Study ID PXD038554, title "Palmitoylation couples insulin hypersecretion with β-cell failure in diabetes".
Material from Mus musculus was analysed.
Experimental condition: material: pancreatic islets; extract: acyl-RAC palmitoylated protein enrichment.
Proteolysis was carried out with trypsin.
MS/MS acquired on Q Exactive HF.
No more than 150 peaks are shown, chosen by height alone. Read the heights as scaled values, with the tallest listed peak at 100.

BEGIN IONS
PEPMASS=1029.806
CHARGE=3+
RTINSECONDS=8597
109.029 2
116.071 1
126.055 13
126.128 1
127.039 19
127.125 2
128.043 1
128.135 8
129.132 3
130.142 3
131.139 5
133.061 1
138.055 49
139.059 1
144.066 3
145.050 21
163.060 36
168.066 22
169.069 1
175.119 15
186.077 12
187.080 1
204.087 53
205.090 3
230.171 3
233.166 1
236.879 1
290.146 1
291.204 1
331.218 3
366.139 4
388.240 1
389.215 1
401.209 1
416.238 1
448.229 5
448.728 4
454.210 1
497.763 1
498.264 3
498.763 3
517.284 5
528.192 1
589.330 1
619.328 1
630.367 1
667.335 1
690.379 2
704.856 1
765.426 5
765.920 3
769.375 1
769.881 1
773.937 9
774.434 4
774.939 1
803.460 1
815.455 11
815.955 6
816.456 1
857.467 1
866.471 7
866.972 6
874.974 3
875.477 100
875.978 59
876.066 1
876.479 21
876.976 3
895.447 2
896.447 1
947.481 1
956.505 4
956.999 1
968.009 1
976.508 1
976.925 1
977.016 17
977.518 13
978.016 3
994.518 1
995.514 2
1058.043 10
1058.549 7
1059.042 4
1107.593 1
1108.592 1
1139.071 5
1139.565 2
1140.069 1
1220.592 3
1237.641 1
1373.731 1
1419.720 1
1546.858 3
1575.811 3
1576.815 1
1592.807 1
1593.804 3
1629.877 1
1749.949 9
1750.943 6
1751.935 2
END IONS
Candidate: (tmt)-TGEIN(HexNAc2Hex7)ITSIVDR
Chance of being right: 90%
Modified residues: a TMT 6/10/11-plex tag on the N-terminus and an N-glycan of composition HexNAc2Hex7 on N5
Molecular formula: C121[13C]4H212N19[15N]O68
Share of listed intensity explained: 71%
Cleavages seen: 6 of 11
Explained peaks:
y_1 +R: 175.119
y_3 +VD: 389.215
y_6 +TSI: 690.379
b_1 +(tmt)-T: 331.218
b_3 +GE: 517.284
b_4 +I: 630.367
HexNAc fragment: 138.055
HexNAc fragment: 144.066
HexNAc-2H2O: 168.066
HexNAc-H2O: 186.077
HexNAc: 204.087
HexHexNAc: 366.139
Y0++: 773.937
Y1++: 875.477
Y2++: 977.016
Y3++: 1058.043
Y4++: 1139.071
Y0: 1546.858
Y1: 1749.949
tag ion: 230.171
reporter ion: 126.128
reporter ion: 127.125
reporter ion: 128.135
reporter ion: 129.132
reporter ion: 130.142
reporter ion: 131.139
HexNAc fragment 13C: 139.059
HexNAc-2H2O 13C: 169.069
HexNAc-H2O 13C: 187.080
HexNAc 13C: 205.090
Y0++ 13C: 774.434
Y0++ 13C2: 774.939
Y1++ 13C: 875.978
Y1++ 13C2: 876.479
Y1++ 13C3: 876.976
Y2++ 13C: 977.518
Y2++ 13C2: 978.016
Y3++ 13C: 1058.549
Y3++ 13C2: 1059.042
Y4++ 13C: 1139.565
Y4++ 13C2: 1140.069
Y1 13C: 1750.943
Y1 13C2: 1751.935